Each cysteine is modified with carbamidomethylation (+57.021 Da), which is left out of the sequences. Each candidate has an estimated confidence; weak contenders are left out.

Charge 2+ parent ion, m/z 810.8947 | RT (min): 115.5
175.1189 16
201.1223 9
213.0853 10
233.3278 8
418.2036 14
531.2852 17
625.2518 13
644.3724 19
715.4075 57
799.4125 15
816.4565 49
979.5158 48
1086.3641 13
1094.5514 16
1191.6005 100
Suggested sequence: LSDNPDYTAIINER - 99%
PTMs: none | Chemical formula: C69H109N19O26 | Monoisotopic mass: 1619.7791 Da | Precursor mass error: -2.6 ppm | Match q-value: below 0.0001 | Protein match: Probable coniferyl aldehyde dehydrogenase (calB, Q9I6C8) | Position in protein: 290-303 | Species: Pseudomonas aeruginosa | Precursor neutral mass: 1619.775 Da
Explained peaks:
* 175.1189 = y1
* 201.1223 = b2
* 213.0853 = int(PD)
* 418.2036 = y3
* 531.2852 = y4
* 625.2518 = b6-NH3
* 644.3724 = y5
* 715.4075 = y6
* 816.4565 = y7
* 979.5158 = y8
* 1094.5514 = y9
* 1191.6005 = y10

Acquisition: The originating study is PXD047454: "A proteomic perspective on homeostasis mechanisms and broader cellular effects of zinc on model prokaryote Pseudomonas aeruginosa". Origin (species): Pseudomonas aeruginosa PAO1. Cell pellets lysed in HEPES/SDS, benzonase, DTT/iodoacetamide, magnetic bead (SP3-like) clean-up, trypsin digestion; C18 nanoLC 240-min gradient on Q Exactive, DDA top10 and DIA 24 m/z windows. Experimental condition: material: cells; medium: M9 minimal medium; time: 16 h (mid-log phase). The digest was prepared with trypsin. Acquisition was done on Q Exactive.